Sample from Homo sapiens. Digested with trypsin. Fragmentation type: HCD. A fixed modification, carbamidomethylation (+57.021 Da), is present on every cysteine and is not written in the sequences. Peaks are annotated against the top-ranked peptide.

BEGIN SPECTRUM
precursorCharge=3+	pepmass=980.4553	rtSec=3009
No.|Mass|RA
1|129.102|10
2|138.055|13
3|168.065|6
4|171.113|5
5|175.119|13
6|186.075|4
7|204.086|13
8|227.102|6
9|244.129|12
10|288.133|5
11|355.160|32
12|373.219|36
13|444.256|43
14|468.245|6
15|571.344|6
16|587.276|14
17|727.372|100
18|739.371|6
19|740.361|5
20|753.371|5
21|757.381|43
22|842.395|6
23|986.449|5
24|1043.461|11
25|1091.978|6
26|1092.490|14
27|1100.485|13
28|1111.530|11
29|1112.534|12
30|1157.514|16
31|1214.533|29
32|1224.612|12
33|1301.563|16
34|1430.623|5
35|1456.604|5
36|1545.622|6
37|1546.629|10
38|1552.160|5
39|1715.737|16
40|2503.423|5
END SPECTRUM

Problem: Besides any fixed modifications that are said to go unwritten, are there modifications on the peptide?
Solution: The answer is no.

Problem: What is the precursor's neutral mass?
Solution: First m/z − 1.00728, then × 3: 2938.344 Da.

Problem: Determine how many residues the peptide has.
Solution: Length: 31 residues.

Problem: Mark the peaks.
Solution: 171.113 is b2, 175.119 is y1, 227.102 is internal PE, 244.129 is internal DK, 355.160 is internal PEQ, 373.219 is y3, 444.256 is y4, 468.245 is internal PEQI, 727.372 is y7, 739.371 is b8-H2O, 740.361 is b8-NH3, 757.381 is b8, 842.395 is y8, 986.449 is y10, 1043.461 is y11, 1091.978 is y23^2+, 1100.485 is y12, 1111.530 is b11, 1112.534 is b11 13C, 1157.514 is y13, 1214.533 is y14, 1224.612 is b12, 1301.563 is y15, 1430.623 is y16, 1545.622 is y17, 1546.629 is y17 13C, 1715.737 is y19

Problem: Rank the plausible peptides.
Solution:
* GIDKTNGAPEQIGLDESGGGGGSDPGEAPTR - 99%

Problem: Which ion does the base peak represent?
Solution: The annotation at m/z 727.372 is y7, which stands for the last 7 residues (PGEAPTR), charge 1+.

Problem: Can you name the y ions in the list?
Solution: y1, y3, y4, y7, y8, y10, y11, y12, y13, y14, y15, y16, y17, y19 and y23.

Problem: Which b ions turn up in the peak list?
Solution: b2, b8, b11 and b12.